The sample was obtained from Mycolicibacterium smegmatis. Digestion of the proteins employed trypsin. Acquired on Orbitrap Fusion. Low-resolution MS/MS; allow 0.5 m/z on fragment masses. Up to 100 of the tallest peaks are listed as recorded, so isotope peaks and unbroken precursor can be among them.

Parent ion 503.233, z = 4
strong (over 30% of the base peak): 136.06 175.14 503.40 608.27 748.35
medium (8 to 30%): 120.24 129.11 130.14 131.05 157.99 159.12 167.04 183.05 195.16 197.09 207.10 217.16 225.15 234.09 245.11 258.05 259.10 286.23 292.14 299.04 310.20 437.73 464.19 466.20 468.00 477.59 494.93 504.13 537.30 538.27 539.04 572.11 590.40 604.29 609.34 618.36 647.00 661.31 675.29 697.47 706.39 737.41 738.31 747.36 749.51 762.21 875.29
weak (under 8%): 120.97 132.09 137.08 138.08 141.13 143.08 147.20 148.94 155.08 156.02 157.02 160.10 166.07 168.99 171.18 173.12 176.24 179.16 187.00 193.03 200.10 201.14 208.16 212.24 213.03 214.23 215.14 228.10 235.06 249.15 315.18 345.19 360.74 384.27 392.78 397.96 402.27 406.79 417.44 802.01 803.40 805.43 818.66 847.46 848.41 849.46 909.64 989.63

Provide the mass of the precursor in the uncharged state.
2008.903 Da, found by subtracting 1.00728 from the m/z and multiplying the difference by 4.

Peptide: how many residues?
Residues: 17.

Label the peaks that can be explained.
| m/z | ion |
|---|---|
| 175.14 | y1 +R |
| 466.20 | y3 +YK |
| 537.30 | y4 +A |
| 608.27 | y5 +A |
| 737.41 | y6 +E |
| 437.73 | y7^2 +H |
| 989.63 | y8 +D |
| 706.39 | y12^2 |
| 818.66 | y14^2 +SH |
| 228.10 | b2 +LN |
| 468.00 | b8^2 |
| 909.64 | b16-18^2 |
| 200.10 | a2 |
| 120.24 | imm F |
| 136.06 | imm Y |
| 609.34 | y5 isotope |
| 738.31 | y6 isotope |

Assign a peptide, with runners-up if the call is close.
LNFSHGDYSDHEAAYKR - 99%

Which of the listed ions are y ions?
y1, y3, y4, y5, y6, y7, y8, y12 and y14.